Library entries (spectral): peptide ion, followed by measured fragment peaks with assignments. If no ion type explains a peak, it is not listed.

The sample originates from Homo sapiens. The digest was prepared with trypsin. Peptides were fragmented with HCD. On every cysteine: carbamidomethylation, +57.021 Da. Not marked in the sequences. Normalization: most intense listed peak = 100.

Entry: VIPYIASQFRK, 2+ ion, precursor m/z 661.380
101.071	9	Imm-Q
120.081	26	Imm-F
129.102	15	y_1-H2O
130.086	8	y_1-NH3
136.075	28	Imm-Y
147.112	13	y_1
185.127	5	internal IA
185.164	57	a_2
213.159	16	b_2
233.128	75	internal PY-CO
261.122	79	internal PY
374.206	23	internal IPY
425.249	10	y_7(2+)
445.243	7	internal PYIA
450.280	4	y_3
506.780	10	y_8(2+)
555.307	100	y_9(2+)
578.339	7	y_4
611.848	4	y_10(2+)
665.371	37	y_5
736.407	86	y_6
832.467	5	y_7-NH3
849.491	89	y_7
1012.553	41	y_8
1092.582	7	y_9-NH3
1109.606	88	y_9
Estimated confidence: almost certain, 99%

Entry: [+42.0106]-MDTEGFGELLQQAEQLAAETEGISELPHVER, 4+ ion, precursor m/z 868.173
101.072	17	Imm-Q
102.056	11	Imm-E
104.054	22	Imm-M
120.082	20	Imm-F
146.064	32	a_1
174.059	49	b_1
175.120	16	y_1
187.072	17	internal EG
189.088	28	internal DT-CO
199.072	25	internal DT-H2O
201.088	13	internal AE
213.088	11	internal TE-H2O
217.083	13	internal DT
231.098	12	internal TE
242.151	13	internal LQ
288.120	18	internal TEG
289.086	31	b_2
300.156	21	internal GEL
304.163	13	y_2
319.177	8	y_5(2+)
329.148	10	internal QAE
362.138	9	a_3
372.123	45	b_3-H2O
390.134	31	b_3
403.149	10	internal DTEG
403.231	9	y_3
483.757	10	y_8(2+)
501.168	38	b_4-H2O
519.179	18	b_4
558.191	11	b_5-H2O
568.810	11	y_10(2+)
576.199	37	b_5
637.344	100	y_5
683.853	15	y_12(2+)
750.430	19	y_6
783.896	17	y_14(2+)
784.398	20	y_14(2+)+i
819.414	20	y_15(2+)
875.956	10	y_16(2+)
876.457	13	y_16(2+)+i
879.472	15	y_7
939.985	8	y_17(2+)
966.503	59	y_8
1040.028	17	y_19(2+)
1095.542	14	y_20-NH3(2+)
1104.051	14	y_20(2+)
1136.616	34	y_10
1159.567	13	y_21-NH3(2+)
1168.086	16	y_21(2+)
1224.626	9	y_22(2+)
1366.700	19	y_12
1495.751	11	y_13
1566.785	12	y_14
1637.823	11	y_15
Estimated confidence: almost certain, 99%

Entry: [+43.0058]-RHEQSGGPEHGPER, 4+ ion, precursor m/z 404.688
127.087	6	internal GP-CO
155.082	6	internal GP
169.090	8	b_2(2+)
175.119	25	y_1
195.088	5	internal HG
199.108	7	internal PE-CO
200.114	17	b_1
201.111	4	y_3(2+)
212.103	3	internal GGP
227.103	12	internal PE
233.612	8	b_3(2+)
267.109	4	internal HE
284.124	5	internal GPE
289.127	4	b_4-NH3(2+)
297.641	13	b_4(2+)
298.152	28	y_5(2+)
304.162	4	y_2
309.179	8	a_2
320.147	23	b_2-NH3
332.152	3	b_5-H2O(2+)
337.173	26	b_2
353.667	3	y_6-H2O(2+)
360.662	7	b_6-H2O(2+)
361.157	3	b_6-NH3(2+)
369.667	7	b_6(2+)
384.189	6	y_3-NH3
389.173	7	b_7-H2O(2+)
389.664	11	b_7-NH3(2+)
398.178	25	b_7(2+)
400.432	3	prec-NH3(4+)
401.214	26	y_3
411.198	13	y_7(2+)
438.222	4	a_3
439.709	11	y_8(2+)
441.208	9	y_4-NH3
449.189	7	b_3-NH3
458.235	100	y_4
466.215	18	b_3
468.220	17	y_9(2+)
511.225	3	b_9(2+)
511.735	13	y_10(2+)
567.252	6	y_11-NH3(2+)
594.274	4	b_4
595.295	26	y_5
724.338	9	y_6
778.323	13	b_7-NH3
795.349	17	b_7
821.390	4	y_7
878.409	3	y_8
Estimated confidence: almost certain, 99%